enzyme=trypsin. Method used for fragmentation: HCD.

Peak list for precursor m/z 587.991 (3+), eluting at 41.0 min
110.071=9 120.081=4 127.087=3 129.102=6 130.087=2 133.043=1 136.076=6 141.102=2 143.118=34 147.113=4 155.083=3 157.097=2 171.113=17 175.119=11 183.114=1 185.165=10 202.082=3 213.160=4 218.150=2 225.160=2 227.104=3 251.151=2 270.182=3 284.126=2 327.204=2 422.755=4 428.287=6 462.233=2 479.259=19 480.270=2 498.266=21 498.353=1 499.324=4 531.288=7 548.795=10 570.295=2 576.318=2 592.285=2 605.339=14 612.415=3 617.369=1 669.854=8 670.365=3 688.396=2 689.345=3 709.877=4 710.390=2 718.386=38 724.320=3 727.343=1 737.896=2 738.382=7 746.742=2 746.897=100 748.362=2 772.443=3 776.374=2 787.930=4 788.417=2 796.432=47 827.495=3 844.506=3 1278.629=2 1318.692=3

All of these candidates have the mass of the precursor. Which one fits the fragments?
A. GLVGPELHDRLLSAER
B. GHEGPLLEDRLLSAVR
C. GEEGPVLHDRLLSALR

A, GLVGPELHDRLLSAER.

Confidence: 0.99
Fragment annotation: 110.071 (imm. H); 127.087 (int GP-CO); 129.102 (int VG-CO); 143.118 (a2); 155.083 (int GP); 157.097 (int VG); 171.113 (b2); 175.119 (y1); 185.165 (int LV-CO); 213.160 (int LV); 227.104 (int PE); 251.151 (int LH); 270.182 (b3); 284.126 (int GPE); 327.204 (b4); 422.755 (y7^2); 462.233 (y4); 480.270 (y8^2); 498.266 (y13^3); 531.288 (y14^3); 548.795 (y9^2); 605.339 (y10^2); 669.854 (y11^2); 688.396 (y6); 709.877 (y12-NH3^2); 718.386 (y12^2); 737.896 (y13-H2O^2); 738.382 (y13-NH3^2); 746.897 (y13^2); 787.930 (y14-NH3^2); 796.432 (y14^2); 844.506 (y7)